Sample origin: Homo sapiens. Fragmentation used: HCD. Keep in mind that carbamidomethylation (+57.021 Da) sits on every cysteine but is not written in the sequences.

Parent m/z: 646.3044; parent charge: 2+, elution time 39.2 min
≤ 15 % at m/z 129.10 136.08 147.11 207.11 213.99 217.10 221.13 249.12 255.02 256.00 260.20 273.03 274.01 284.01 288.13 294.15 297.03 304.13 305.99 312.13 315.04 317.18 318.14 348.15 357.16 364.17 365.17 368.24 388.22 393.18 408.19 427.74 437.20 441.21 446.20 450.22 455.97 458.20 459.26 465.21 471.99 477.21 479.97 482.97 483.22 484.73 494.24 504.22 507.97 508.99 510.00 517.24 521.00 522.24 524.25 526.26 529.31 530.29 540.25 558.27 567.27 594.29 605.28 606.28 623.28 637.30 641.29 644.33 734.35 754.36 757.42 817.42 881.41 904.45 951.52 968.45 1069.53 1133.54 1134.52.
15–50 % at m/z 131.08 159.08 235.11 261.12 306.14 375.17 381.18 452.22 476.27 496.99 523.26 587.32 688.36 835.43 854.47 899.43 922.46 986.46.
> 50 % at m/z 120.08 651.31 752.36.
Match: SAFSFTGAAASM(ox)K [99%]
Modified residues: oxidation on M12
Molecular formula: C56H86N14O19S
Protein match: PR domain zinc finger protein 1 (PRDM1, O75626)
Residues: 494-506
Species: Homo sapiens
Observed mass: 1290.594 Da
Order taken from the database: S1-A2
Labelled peaks: imm F at 120.08 | y1-H2O at 129.10 | a2 at 131.08 | y1 at 147.11 | b2 at 159.08 | internal FS-CO at 207.11 | internal FS-H2O at 217.10 | internal FT-CO at 221.13 | internal FS at 235.11 | internal FT at 249.12 | b3-H2O at 288.13 | y2 at 294.15 | b3 at 306.14 | y3-CH4SO at 317.18 | b4-H2O at 375.17 | y3 at 381.18 | y4-CH4SO at 388.22 | b4 at 393.18 | y9-H2O²⁺ at 441.21 | y9²⁺ at 450.22 | y4 at 452.22 | internal FSFT at 483.22 | y10-H2O²⁺ at 484.73 | b5-H2O at 522.24 | y5 at 523.26 | y6-CH4SO at 530.29 | b5 at 540.25 | y11-H2O²⁺ at 558.27 | y11²⁺ at 567.27 | y7-CH4SO at 587.32 | y6 at 594.29 | b6-H2O at 623.28 | prec-H2O²⁺ at 637.30 | b6 at 641.29 | y7 at 651.31 | y8-CH4SO at 688.36 | y8-H2O at 734.35 | y8 at 752.36 | y9-CH4SO at 835.43 | y9-H2O at 881.41 | y9 at 899.43 | y10-CH4SO at 922.46 | y10-H2O at 968.45 | y10 at 986.46 | y11-CH4SO at 1069.53 | y11 at 1133.54